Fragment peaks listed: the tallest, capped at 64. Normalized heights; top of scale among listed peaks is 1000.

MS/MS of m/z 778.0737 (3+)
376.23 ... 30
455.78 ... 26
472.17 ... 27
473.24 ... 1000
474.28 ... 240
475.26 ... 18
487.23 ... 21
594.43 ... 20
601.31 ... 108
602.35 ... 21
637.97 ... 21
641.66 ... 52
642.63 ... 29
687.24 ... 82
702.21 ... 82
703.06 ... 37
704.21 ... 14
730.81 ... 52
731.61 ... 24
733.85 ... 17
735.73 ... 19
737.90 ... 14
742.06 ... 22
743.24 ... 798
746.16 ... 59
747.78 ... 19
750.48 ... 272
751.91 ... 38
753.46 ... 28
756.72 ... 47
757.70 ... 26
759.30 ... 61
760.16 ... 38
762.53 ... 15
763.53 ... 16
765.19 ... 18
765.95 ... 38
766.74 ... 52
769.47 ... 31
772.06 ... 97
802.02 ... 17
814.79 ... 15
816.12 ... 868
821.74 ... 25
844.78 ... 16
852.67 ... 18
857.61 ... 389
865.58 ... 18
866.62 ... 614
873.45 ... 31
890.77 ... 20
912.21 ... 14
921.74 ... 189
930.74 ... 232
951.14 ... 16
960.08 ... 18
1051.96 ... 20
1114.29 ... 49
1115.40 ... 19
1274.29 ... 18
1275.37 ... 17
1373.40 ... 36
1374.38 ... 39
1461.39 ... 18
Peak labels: y1 at 376.23, y2 at 473.24, y3 at 601.31, y4 at 702.21, b7 at 1114.29, b8++ at 637.97, b9 at 1373.40, b9++ at 687.24, b10++ at 730.81, b11++ at 759.30, b12++ at 816.12, b13++ at 866.62, b14++ at 930.74, b11-H2O++ at 750.48, b13-H2O++ at 857.61, b14-H2O++ or b14-NH3++ at 921.74, parent-H2O+++ at 772.06, y2 isotope at 474.28, y3 isotope at 602.35, y4 isotope at 703.06, b7 isotope at 1115.40
Proposed peptide: (tmt)-ILGDC(cam)YYC(cam)VSGLTQPK(tmt), probability 99%
PTMs: a TMT 6/10/11-plex tag on the N-terminus, carbamidomethylation on C5, carbamidomethylation on C8 and a TMT 6/10/11-plex tag on K16 | Matched intensity: 71% | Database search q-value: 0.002 | Protein match: Adenylate cyclase type 1 (Adcy1, O88444) | Location: 348-363 | Stretches of unproven order: I1-Y7

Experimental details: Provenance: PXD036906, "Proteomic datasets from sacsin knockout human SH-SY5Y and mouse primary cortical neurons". Sample origin: Mus musculus. Peptides were generated by digestion with trypsin. Ion dissociation was performed by CID. Fragment tolerance: 0.5 m/z.